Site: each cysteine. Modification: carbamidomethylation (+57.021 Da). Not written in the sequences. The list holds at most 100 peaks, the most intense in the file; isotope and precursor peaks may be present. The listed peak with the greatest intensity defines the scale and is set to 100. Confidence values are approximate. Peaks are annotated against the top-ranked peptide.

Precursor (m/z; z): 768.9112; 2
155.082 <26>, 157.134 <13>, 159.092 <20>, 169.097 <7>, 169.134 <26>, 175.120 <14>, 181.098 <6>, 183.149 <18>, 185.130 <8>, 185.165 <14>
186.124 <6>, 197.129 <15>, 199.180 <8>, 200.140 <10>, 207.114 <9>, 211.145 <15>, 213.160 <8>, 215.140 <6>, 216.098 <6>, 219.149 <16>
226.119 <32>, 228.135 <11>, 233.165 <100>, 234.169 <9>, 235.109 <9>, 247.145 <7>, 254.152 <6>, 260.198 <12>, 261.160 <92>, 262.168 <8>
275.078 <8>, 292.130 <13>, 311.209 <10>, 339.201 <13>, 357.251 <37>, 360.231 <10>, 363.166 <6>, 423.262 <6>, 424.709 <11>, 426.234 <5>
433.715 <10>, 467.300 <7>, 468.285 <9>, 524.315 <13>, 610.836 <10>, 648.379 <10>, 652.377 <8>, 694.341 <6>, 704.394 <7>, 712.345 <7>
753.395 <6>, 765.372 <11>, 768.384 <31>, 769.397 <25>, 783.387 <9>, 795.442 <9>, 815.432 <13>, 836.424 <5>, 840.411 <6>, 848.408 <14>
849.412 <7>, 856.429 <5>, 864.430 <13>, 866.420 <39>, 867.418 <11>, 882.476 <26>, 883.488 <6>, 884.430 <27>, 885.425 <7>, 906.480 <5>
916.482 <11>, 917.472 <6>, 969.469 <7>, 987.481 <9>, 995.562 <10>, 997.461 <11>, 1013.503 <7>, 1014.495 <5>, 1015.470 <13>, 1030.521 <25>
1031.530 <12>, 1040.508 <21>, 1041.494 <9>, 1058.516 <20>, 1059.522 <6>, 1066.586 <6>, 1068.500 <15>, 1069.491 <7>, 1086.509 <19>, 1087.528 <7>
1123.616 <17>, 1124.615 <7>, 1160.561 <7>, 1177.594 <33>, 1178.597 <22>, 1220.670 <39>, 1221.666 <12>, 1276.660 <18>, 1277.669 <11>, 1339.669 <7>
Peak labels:
m/z 260.198: y2 +LK
m/z 423.262: y3 +Y
m/z 524.315: y4 +T
m/z 652.377: y5 +Q
m/z 815.432: y6 +Y
m/z 916.482: y7 +T
m/z 1030.521: y8 +N
m/z 1177.594: y9 +F
m/z 1276.660: y10 +V
m/z 261.160: b2 +FL
m/z 360.231: b3 +V
m/z 1013.503: b8
m/z 1160.561: y9-NH3
m/z 233.165: a2
m/z 363.166: internal FNT
m/z 234.169: a2 13C
m/z 1031.530: y8 13C
m/z 1178.597: y9 13C
m/z 1277.669: y10 13C
Plausible peptides:
1. FLVFNTYQTYLK [0.99]
Elemental formula: C76H109N15O19
Mass error: +3.5 ppm
Share of listed intensity explained: 29%
Neutral mass: 1535.808 Da
Residues whose order the peaks leave open: F1-L2, L11-K12

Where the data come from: Species sampled: Bombyx mori. Sample details: material: whole animal; time: egg, freshly laid (white); stage: egg. Proteolysis was carried out with trypsin. Instrument used: Orbitrap Exploris 480. Fragmentation used: HCD.